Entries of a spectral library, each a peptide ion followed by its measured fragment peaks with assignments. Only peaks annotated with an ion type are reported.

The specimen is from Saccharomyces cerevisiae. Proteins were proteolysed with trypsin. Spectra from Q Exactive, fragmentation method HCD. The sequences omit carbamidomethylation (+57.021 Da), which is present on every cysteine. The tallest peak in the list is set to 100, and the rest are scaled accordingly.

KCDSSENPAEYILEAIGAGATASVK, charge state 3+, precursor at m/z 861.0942
[298.140:6] <internal PAE>
[314.171:8] <internal LEA>
[333.215:11] <y3+>
[404.248:7] <y4+>
[505.293:6] <y5+>
[559.727:14] <b10++>
[576.333:6] <y6+>
[632.251:13] <b11-H2O++>
[633.357:33] <y7+>
[641.257:33] <b11++>
[697.800:18] <b12++>
[704.393:29] <y8+>
[754.344:13] <b13++>
[761.416:100] <y9+>
[818.859:17] <b14++>
[821.311:10] <b7+>
[855.405:10] <p-NH3+++>
[874.507:33] <y10+>
[945.536:27] <y11+>
[1074.574:19] <y12+>
[1118.431:28] <b10+>
[1187.661:24] <y13+>
[1281.510:18] <b11+>
Conf.: 90%

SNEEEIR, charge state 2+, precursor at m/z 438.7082
[84.045:14] <imm(E-H2O)>
[86.097:100] <imm(L/I)>
[87.056:9] <imm(N)>
[158.093:26] <y1-NH3+>
[175.120:33] <y1+>
[185.056:11] <b2-NH3+>
[202.083:14] <b2+>
[288.204:26] <y2+>
[314.101:15] <b3-NH3+>
[399.237:9] <y3-H2O+>
[417.246:24] <y3+>
[546.292:23] <y4+>
[675.333:23] <y5+>
Conf.: 99%